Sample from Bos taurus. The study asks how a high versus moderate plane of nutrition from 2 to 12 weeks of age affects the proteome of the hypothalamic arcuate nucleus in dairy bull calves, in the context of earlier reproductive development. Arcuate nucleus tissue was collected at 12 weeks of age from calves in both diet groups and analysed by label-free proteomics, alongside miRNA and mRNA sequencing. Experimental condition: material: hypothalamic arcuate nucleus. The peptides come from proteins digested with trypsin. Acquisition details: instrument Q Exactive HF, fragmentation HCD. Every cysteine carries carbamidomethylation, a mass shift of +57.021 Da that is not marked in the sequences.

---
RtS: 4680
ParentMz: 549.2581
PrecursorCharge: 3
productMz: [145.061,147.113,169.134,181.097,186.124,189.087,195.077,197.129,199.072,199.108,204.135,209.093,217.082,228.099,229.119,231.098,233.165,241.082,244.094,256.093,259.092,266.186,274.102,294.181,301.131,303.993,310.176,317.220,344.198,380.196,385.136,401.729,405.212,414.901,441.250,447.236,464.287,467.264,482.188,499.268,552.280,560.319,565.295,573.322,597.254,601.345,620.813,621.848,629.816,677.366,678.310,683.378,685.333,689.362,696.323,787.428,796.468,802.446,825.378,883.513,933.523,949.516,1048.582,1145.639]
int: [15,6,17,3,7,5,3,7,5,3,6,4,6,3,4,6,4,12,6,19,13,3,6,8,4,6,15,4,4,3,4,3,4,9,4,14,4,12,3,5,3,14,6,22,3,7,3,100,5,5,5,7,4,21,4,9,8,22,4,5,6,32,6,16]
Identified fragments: b2 (145.061); y6 (787.428); y2-H2O (186.124); y5 (601.345); y1 (147.113); y9++ (565.295); y2 (204.135); y8-NH3++ (499.268); y10++ (629.816); y4 (464.287); y11-H2O++ (685.333); y3 (317.220); y10-H2O++ (620.813)
Plausible peptides:
1) GSNEEDQVWHFLGK 0.90
Precursor mass error: -0.5 ppm
Cleavages seen: 9 of 13
Probably mixed in: GSEEPPVFLEIHYK (3+, m/z 548.95): b3 (274.102); y2 (310.176); y3 (447.236); y4 (560.319); b6 (597.254); y5 (689.362); b7 (696.323); y6 (802.446); y7 (949.516); y8 (1048.582); y9 (1145.639)